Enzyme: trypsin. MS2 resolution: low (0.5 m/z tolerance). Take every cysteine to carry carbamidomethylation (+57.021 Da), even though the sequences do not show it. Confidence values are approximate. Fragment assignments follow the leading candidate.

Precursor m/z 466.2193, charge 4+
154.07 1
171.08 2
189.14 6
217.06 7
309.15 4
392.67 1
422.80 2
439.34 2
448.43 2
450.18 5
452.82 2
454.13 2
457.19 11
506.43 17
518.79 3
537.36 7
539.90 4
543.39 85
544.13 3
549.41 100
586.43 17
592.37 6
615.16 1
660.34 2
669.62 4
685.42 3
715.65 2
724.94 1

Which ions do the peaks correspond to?
309.15 [y3]; 685.42 [y6]; 439.34 [y12(3+)]; 715.65 [y13(2+)]; 506.43 [y14(3+)]; 549.41 [y15(3+)]; 592.37 [y16(3+)]; 217.06 [b2]; 539.90 [b10(2+)]; 543.39 [y15-H2O(3+)]; 586.43 [y16-H2O(3+)]; 189.14 [a2]

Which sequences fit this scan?
SEESNSHLGHVFNDGPK[Label:13C(6)15N(2)] 0.99

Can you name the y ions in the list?
y3, y6, y12, y13, y14, y15 and y16.

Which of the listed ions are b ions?
b2 and b10.

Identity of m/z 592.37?
m/z 592.37 is y16(3+): the last 16 residues (EESNSHLGHVFNDGPK), charge 3+.